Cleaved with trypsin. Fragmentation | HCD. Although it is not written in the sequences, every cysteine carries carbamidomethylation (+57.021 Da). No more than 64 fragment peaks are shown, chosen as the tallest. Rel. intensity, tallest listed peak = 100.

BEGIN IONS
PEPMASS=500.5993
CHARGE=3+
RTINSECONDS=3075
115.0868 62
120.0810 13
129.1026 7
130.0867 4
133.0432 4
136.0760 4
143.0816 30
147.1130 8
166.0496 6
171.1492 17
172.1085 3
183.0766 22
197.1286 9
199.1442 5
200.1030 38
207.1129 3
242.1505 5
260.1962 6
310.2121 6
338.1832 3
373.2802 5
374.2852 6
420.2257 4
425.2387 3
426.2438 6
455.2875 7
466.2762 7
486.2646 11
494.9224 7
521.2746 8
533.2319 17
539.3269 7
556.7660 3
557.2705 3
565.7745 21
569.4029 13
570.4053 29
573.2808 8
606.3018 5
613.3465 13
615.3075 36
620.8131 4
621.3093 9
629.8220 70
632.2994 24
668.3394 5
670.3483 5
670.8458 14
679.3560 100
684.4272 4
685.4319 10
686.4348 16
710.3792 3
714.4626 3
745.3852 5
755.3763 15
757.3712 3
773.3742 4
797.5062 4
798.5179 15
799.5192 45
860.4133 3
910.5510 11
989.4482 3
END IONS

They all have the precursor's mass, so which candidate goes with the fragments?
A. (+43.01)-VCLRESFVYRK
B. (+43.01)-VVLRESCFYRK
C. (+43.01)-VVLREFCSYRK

Choice B ((+43.01)-VVLRESCFYRK).

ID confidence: 0.99
Peaks accounted for:
  115.0868 a1
  120.0810 immonium F
  129.1026 y1-H2O
  130.0867 y1-NH3
  133.0432 immonium C(cam)
  136.0760 immonium Y
  143.0816 b1
  147.1130 y1
  242.1505 b2
  466.2762 y3
  486.2646 internal LRES
  494.9224 precursor-NH3 3+
  573.2808 y8 2+
  613.3465 y4
  620.8131 y9-H2O 2+
  621.3093 y9-NH3 2+
  629.8220 y9 2+
  668.3394 b10-H2O 2+
  670.3483 y10-H2O 2+
  670.8458 y10-NH3 2+
  679.3560 y10 2+
  710.3792 b6-NH3
  773.3742 y5
  860.4133 y6
  989.4482 y7